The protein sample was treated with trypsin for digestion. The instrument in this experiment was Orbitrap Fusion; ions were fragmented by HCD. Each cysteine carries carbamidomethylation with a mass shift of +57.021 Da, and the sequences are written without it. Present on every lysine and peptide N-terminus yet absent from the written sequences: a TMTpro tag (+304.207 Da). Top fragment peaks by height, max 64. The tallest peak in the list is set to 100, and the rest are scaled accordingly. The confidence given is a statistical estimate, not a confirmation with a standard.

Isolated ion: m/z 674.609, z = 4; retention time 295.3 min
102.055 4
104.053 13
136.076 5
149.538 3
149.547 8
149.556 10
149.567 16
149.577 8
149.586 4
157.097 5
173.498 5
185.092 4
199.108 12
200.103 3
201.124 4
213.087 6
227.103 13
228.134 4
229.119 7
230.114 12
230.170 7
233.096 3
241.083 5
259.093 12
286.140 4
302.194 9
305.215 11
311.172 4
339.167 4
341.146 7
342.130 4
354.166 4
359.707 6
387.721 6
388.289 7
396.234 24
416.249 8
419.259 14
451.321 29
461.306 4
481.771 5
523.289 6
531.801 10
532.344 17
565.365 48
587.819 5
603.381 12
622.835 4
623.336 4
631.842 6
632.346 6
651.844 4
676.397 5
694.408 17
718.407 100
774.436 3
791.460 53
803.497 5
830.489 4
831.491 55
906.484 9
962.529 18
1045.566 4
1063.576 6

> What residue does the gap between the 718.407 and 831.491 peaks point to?
The gap amounts to 113.084; the matching residue is leucine or isoleucine (L/I) at residue mass 113.084.

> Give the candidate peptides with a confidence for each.
NIADLMTQAGVEELDPENK, confident

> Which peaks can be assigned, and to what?
451.32 is y_1 | 565.37 is y_2 | 694.41 is y_3 | 791.46 is y_4 | 396.23 is y_4^2 | 906.48 is y_5 | 419.26 is b_1 | 532.34 is b_2 | 603.38 is b_3 | 718.41 is b_4 | 831.49 is b_5 | 962.53 is b_6 | 1063.58 is b_7 | 676.40 is y_3-H2O | 774.44 is y_4-NH3 | 387.72 is y_4-NH3^2 | 1045.57 is b_7-H2O | 803.50 is a_5 | 157.10 is GV internal | 185.09 is DP-CO internal | 199.11 is PE-CO internal | 200.10 is QA internal | 201.12 is DL-CO internal | 213.09 is DP internal | 227.10 is PE internal | 228.13 is AGV internal | 229.12 is DL internal | 230.11 is TQ internal | 233.10 is MT internal | 241.08 is EE-H2O internal | 259.09 is EE internal | 286.14 is GVE internal | 341.15 is PEN internal | 342.13 is DPE internal | 102.06 is imm E | 104.05 is imm M | 305.22 is whole tag